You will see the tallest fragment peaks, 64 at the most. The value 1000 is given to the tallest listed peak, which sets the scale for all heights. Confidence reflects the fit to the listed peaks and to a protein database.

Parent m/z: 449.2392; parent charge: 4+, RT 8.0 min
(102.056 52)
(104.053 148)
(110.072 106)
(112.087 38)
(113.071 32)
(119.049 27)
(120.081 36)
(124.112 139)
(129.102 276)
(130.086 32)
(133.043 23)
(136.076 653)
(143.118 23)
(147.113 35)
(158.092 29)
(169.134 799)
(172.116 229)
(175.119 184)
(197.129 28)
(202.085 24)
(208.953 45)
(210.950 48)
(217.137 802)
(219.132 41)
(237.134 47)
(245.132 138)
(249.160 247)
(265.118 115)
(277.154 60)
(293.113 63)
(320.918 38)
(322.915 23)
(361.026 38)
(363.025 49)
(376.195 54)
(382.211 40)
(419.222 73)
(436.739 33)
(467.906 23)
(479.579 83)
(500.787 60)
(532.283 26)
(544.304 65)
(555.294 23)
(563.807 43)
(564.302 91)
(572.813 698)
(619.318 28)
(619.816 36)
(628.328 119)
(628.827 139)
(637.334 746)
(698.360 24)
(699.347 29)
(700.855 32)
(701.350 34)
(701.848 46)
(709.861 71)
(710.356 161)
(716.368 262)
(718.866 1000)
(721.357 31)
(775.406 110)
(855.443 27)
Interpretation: LMIYEGSKRPSGVSNR
Chance of being right: 0.99
Elemental formula: C76H128N24O24S; Calculated monoisotopic mass: 1792.9254 Da; Mass error: +1.3 ppm; Explained intensity: 73%; Bonds covered: 12 of 15; Protein: Immunoglobulin lambda variable 2-23 (IGLV2-23, P01705); Taxon: Homo sapiens
Ions assigned: 102.056 immonium E; 104.053 immonium M; 112.087 immonium R-NH3; 136.076 immonium Y; 158.092 y_1-NH3; 175.119 y_1; 217.137 a_2; 245.132 b_2; 249.160 internal IY-CO; 265.118 internal YE-CO; 277.154 internal IY; 293.113 internal YE; 376.195 y_3; 382.211 y_11 3+; 436.739 y_8 2+; 479.579 y_13 3+; 500.787 y_9 2+; 532.283 y_5; 544.304 y_10 2+; 563.807 y_11-H2O 2+; 564.302 y_11-NH3 2+; 572.813 y_11 2+; 619.318 y_6; 628.328 y_12-H2O 2+; 628.827 y_12-NH3 2+; 637.334 y_12 2+; 698.360 y_7-H2O; 699.347 y_7-NH3; 709.861 y_13-H2O 2+; 710.356 y_13-NH3 2+; 716.368 y_7; 718.866 y_13 2+; 775.406 y_14 2+; 855.443 y_8-NH3

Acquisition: Derived from Homo sapiens. Protease: trypsin. The method of fragmentation was HCD.